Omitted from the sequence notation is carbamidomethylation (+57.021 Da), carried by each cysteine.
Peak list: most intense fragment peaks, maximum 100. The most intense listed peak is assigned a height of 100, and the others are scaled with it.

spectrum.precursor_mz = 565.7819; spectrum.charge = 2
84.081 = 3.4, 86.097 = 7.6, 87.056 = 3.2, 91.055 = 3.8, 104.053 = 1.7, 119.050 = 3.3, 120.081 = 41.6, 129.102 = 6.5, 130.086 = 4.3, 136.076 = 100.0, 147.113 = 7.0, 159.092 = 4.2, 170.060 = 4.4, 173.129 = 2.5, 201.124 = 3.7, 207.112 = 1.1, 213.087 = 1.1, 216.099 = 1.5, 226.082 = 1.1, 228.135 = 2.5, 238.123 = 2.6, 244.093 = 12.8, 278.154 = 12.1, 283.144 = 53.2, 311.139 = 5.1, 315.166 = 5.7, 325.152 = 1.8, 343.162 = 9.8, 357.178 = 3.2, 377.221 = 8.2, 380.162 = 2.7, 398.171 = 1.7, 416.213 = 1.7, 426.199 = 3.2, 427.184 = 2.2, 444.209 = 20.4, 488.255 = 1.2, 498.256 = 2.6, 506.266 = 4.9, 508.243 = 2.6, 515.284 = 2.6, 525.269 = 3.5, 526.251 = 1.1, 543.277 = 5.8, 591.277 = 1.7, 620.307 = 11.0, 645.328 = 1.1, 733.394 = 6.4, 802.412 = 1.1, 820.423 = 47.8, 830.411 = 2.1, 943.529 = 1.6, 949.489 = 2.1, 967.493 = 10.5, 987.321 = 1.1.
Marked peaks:
- 147.11: y1 +K
- 278.15: y2 +M
- 377.22: y3 +V
- 506.27: y4 +E
- 620.31: y5 +N
- 733.39: y6 +L
- 820.42: y7 +S
- 967.49: y8 +F
- 311.14: b2 +YF
- 398.17: b3 +S
- 129.10: y1-H2O
- 130.09: y1-NH3
- 488.26: y4-H2O
- 802.41: y7-H2O
- 949.49: y8-H2O
- 380.16: b3-H2O
- 283.14: a2
- 173.13: internal-SL-CO
- 201.12: internal-SL
- 216.10: internal-NE-CO
- 226.08: internal-NE-H2O
- 228.14: internal-LN
- 244.09: internal-NE
- 315.17: internal-SLN
- 325.15: internal-NEV-H2O
- 343.16: internal-NEV
- 357.18: internal-LNE
- 444.21: internal-SLNE
- 84.08: K-NH3 immonium
- 86.10: L/I immonium
- 87.06: N immonium
- 104.05: M immonium
- 120.08: F immonium
- 136.08: Y immonium
Suggested sequence: YFSLNEVMK
Certainty: 99%
Mods: none
Formula: C52H79N11O15S
Precursor error: +1.3 ppm
Bonds covered: 8 of 8
Protein match: 4-phosphoerythronate dehydrogenase (pdxB, A0A0B7GYK1)
Order taken from the database: none

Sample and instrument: Sample conditions: organism: Treponema phagedenis; material: cell pellet. Digestion: trypsin. These spectra were measured on Q Exactive.